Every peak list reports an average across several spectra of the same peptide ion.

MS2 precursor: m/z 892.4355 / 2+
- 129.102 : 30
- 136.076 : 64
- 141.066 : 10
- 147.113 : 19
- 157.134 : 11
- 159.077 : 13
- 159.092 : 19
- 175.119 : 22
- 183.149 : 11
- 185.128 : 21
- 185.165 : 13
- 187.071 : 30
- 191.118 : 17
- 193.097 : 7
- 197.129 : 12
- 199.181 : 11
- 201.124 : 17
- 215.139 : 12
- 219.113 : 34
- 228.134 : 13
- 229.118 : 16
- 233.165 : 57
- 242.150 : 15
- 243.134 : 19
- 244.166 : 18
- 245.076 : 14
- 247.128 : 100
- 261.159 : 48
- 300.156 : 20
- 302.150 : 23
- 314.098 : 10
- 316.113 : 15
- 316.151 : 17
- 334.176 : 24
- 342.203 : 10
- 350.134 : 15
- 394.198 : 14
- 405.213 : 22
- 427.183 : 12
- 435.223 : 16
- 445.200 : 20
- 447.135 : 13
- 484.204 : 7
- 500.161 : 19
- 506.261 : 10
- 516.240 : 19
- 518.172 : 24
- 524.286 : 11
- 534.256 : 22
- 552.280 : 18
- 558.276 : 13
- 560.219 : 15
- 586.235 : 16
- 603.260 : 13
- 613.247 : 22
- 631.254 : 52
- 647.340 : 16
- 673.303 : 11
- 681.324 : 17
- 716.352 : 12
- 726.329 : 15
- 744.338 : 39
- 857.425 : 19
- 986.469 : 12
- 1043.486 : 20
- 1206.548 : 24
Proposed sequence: ADESDLILEGYIAFLD
How sure: confident, 99%
PTMs: none | Molecular formula: C81H122N16O29 | Calculated mass: 1782.8564 Da | Share of listed intensity explained: 48% | From protein: Magnesium-transporting ATPase, P-type 1 (mgtA, P0ABB8) | Species: Escherichia coli | Residues whose order the peaks leave open: A1-D2, S4-D5, I12-A13, L15-D16
Fragment assignments: 136.076 [imm. Y], 159.077 [a2], 187.071 [b2], 229.118 [y2-H2O], 247.128 [y2], 300.156 [int(LEG)], 316.113 [b3], 316.151 [int(SDL)], 334.176 [int(GYI)], 342.203 [int(DLI)], 350.134 [int(EGY)], 394.198 [y3], 405.213 [int(GYIA)], 447.135 [int(DESD)], 500.161 [b5-H2O], 518.172 [b5], 603.260 [a6], 613.247 [b6-H2O], 631.254 [b6], 716.352 [a7], 726.329 [b7-H2O], 744.338 [b7], 857.425 [b8], 986.469 [b9], 1043.486 [b10], 1206.548 [b11]

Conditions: The biological source of the sample is Escherichia coli. Spectra were acquired by HCD fragmentation.